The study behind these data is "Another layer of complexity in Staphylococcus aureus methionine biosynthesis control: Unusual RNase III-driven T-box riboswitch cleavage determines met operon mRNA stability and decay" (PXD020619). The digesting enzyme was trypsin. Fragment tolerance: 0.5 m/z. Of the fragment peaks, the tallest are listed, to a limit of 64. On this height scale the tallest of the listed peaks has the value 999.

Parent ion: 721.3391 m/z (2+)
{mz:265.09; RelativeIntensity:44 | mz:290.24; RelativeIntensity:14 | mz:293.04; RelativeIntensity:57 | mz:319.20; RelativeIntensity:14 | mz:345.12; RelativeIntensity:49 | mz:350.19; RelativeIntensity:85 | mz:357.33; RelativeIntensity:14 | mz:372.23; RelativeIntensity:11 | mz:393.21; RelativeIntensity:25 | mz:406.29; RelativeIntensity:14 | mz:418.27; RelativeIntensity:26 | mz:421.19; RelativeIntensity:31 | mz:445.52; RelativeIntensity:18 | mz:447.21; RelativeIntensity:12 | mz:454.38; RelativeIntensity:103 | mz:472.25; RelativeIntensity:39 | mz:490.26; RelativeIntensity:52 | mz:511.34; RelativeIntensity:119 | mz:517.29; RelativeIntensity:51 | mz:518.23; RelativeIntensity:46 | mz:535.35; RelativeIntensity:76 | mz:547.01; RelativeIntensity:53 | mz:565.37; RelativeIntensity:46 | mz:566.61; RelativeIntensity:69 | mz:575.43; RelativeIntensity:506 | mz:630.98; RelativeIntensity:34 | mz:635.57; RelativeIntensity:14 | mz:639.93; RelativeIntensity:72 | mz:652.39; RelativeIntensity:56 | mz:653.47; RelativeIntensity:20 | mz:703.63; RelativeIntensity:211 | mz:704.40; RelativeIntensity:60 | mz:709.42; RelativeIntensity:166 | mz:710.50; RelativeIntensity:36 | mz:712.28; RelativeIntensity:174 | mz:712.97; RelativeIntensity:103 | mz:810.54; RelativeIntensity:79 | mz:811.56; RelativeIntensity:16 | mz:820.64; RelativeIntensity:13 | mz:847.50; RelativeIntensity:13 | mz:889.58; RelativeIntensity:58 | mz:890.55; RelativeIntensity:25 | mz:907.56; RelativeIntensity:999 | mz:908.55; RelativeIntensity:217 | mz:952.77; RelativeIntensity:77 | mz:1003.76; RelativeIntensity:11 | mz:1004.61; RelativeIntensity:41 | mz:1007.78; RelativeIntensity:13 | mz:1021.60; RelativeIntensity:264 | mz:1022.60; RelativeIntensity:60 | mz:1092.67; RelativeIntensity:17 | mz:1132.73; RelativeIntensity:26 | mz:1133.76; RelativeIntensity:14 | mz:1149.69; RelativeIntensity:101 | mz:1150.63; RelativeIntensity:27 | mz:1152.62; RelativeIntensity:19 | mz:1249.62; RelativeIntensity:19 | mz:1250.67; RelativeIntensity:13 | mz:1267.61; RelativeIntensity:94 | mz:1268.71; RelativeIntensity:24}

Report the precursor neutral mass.
Mass (neutral) 1440.664 Da, computed as (m/z − 1.00728) × 2.

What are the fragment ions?
290.24 is y(2) | 418.27 is y(3) | 565.37 is y(4) | 652.39 is y(5) | 709.42 is y(6) | 810.54 is y(7) | 907.56 is y(8) | 454.38 is y(8) 2+ | 1021.60 is y(9) | 511.34 is y(9) 2+ | 547.01 is y(10) 2+ | 1149.69 is y(11) | 575.43 is y(11) 2+ | 639.93 is y(12) 2+ | 293.04 is b(2) | 350.19 is b(3) | 421.19 is b(4) | 535.35 is b(5) | 1152.62 is b(11) | 1267.61 is b(12) | 889.58 is y(8)-H2O | 1004.61 is y(9)-NH3 | 517.29 is b(5)-H2O | 1249.62 is b(12)-H2O | 265.09 is a(2) | 393.21 is a(4) | 712.28 is precursor-H2O 2+ | 653.47 is y(5) isotope | 710.50 is y(6) isotope | 811.56 is y(7) isotope | 908.55 is y(8) isotope | 1022.60 is y(9) isotope | 1150.63 is y(11) isotope | 1268.71 is b(12) isotope

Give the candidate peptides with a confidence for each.
  YEGANPTGSFKDR: firm, 99%